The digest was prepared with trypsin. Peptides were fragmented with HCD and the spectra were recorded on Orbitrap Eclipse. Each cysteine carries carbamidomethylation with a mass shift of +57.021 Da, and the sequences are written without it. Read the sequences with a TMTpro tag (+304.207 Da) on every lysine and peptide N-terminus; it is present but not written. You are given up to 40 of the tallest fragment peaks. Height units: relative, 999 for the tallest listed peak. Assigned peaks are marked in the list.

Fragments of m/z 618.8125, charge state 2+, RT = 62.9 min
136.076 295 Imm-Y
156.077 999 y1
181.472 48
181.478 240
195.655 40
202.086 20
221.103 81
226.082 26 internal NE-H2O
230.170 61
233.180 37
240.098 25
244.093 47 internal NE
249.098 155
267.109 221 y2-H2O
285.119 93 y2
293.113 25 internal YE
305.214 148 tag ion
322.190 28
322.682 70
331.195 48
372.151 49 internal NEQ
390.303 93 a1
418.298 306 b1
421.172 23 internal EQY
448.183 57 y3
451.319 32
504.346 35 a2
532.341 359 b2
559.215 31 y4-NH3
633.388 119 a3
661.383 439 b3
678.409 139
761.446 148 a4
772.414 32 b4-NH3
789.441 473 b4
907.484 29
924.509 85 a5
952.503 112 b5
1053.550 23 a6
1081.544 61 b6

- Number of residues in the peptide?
  It contains 7 residues.

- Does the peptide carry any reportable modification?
  Negative.

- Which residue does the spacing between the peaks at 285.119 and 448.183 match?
  With a residue mass of 163.063, tyrosine (Y) matches the gap of 163.064.

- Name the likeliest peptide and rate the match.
  LNEQYEH
Conf.: confident
Next best: none in contention

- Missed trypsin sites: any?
  No, none.